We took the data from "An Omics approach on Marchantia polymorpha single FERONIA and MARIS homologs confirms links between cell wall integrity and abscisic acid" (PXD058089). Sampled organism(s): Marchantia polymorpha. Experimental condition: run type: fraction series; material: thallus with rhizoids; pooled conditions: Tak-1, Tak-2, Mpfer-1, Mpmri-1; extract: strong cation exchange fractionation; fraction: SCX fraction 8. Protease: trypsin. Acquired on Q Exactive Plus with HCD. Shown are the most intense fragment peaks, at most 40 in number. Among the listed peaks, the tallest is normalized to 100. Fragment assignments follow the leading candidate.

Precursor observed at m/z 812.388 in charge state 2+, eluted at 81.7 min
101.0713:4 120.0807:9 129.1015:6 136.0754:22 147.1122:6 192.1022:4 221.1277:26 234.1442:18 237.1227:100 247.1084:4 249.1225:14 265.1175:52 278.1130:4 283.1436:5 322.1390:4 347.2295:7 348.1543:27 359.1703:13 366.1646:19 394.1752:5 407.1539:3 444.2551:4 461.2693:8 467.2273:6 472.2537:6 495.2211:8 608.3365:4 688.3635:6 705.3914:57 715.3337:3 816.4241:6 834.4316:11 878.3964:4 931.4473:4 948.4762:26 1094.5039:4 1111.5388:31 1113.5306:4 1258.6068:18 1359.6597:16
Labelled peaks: 147.1122 -> y1+ +K | 234.1442 -> y2+ +S | 347.2295 -> y3+ +L | 461.2693 -> y4+ +N | 608.3365 -> y5+ +F | 705.3914 -> y6+ +P | 834.4316 -> y7+ +E | 948.4762 -> y8+ +N | 1111.5388 -> y9+ +Y | 1258.6068 -> y10+ +F | 1359.6597 -> y11+ +T | 265.1175 -> b2+ +TY | 366.1646 -> b3+ +T | 129.1015 -> y1-H2O+ | 688.3635 -> y6-NH3+ | 816.4241 -> y7-H2O+ | 931.4473 -> y8-NH3+ | 1094.5039 -> y9-NH3+ | 247.1084 -> b2-H2O+ | 348.1543 -> b3-H2O+ | 495.2211 -> b4-H2O+ | 237.1227 -> a2+ | 221.1277 -> int(TF-CO) | 249.1225 -> int(TF) | 278.1130 -> int(YN) | 359.1703 -> int(PFN) | 407.1539 -> int(YNE) | 472.2537 -> int(PFNL) | 120.0807 -> Imm-F | 136.0754 -> Imm-Y
Leading candidate: TYTFYNEPFNLSK, very strong
Molecular formula: C77H106N16O23; Bonds covered: 11 of 12; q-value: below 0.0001; Precursor neutral mass: 1622.761 Da